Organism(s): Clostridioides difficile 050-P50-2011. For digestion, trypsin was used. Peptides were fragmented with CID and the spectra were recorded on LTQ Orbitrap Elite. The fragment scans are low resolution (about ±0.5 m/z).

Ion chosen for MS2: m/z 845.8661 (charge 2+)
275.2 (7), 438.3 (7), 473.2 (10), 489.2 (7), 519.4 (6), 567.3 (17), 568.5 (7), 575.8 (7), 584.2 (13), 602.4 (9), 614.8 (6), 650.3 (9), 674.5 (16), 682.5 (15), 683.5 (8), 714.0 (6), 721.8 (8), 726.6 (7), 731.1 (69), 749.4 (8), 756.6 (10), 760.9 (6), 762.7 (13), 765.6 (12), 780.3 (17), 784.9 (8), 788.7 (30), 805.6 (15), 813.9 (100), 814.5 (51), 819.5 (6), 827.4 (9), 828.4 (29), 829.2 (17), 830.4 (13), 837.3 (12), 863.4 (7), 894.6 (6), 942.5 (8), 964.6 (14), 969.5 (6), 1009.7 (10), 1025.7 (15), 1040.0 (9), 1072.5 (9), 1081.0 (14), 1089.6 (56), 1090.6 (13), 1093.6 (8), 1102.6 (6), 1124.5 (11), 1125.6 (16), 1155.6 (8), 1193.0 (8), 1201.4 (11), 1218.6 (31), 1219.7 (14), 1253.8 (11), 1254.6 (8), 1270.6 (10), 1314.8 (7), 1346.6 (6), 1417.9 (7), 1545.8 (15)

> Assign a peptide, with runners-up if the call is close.
DDNKEFLM(ox)DEYQK
Assignment confidence: 99%

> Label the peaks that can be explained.
y2 +QK: 275.2
y3 +Y: 438.3
y4 +E: 567.3
y5 +D: 682.5
y7 +LM(ox): 942.5
y8 +F: 1089.6
y9 +E: 1218.6
y10 +K: 1346.6
y11^2+ +N: 731.1
y12^2+ +D: 788.7
b4: 473.2
b5 +E: 602.4
b6 +F: 749.4
b8 +LM(ox): 1009.7
b9 +D: 1124.5
b10 +E: 1253.8
y8-NH3: 1072.5
b5-H2O: 584.2
precursor-H2O^2+: 837.3
y4 iso1: 568.5
y5 iso1: 683.5
y8 iso1: 1090.6
y9 iso1: 1219.7
b10 iso1: 1254.6

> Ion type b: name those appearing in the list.
b4, b5, b6, b8, b9 and b10.

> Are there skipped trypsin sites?
Cleavage did not occur after K4; the total is 1.

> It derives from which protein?
Membrane protein (SAMEA1402366_03447, A0AB74R7V6), residues 352 to 364 (shared; other genes: 7).